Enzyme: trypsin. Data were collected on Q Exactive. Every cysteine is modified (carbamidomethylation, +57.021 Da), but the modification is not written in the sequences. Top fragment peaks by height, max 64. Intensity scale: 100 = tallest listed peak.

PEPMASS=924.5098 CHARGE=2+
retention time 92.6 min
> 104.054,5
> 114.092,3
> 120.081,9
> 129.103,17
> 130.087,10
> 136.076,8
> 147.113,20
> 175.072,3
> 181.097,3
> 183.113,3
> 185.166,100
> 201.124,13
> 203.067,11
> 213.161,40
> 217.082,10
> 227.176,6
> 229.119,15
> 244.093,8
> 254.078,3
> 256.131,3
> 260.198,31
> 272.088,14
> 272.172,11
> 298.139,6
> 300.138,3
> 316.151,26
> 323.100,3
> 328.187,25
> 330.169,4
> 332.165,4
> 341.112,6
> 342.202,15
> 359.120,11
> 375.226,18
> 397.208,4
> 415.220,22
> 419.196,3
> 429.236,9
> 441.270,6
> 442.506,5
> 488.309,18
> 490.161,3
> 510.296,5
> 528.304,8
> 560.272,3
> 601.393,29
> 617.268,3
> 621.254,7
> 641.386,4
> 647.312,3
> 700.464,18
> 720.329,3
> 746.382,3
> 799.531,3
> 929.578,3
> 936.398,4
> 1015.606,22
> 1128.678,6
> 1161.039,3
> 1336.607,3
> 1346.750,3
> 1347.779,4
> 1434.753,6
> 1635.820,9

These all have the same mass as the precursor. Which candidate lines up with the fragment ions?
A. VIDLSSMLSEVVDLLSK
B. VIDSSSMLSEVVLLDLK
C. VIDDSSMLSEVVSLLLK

Which one? B, VIDSSSMLSEVVLLDLK. Matched b and y ions per candidate: 7 for A, 12 for B and 6 for C.

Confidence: 99%
Interpreted peaks: Imm-M at 104.054 | y1-H2O at 129.103 | y1-NH3 at 130.087 | y1 at 147.113 | int. SS at 175.072 | int. LS-H2O at 183.113 | a2 at 185.166 | int. LS at 201.124 | int. DS at 203.067 | b2 at 213.161 | int. SE at 217.082 | int. LL at 227.176 | int. ID at 229.119 | y2 at 260.198 | int. IDS-H2O at 298.139 | int. IDS at 316.151 | b3 at 328.187 | int. LSE at 330.169 | int. SML at 332.165 | int. LLD at 342.202 | y3 at 375.226 | b4-H2O at 397.208 | b4 at 415.220 | int. SSML at 419.196 | int. LSEV at 429.236 | int. EVVL at 441.270 | y4 at 488.309 | y5 at 601.393 | y6 at 700.464 | b7 at 720.329 | y7 at 799.531 | y9 at 1015.606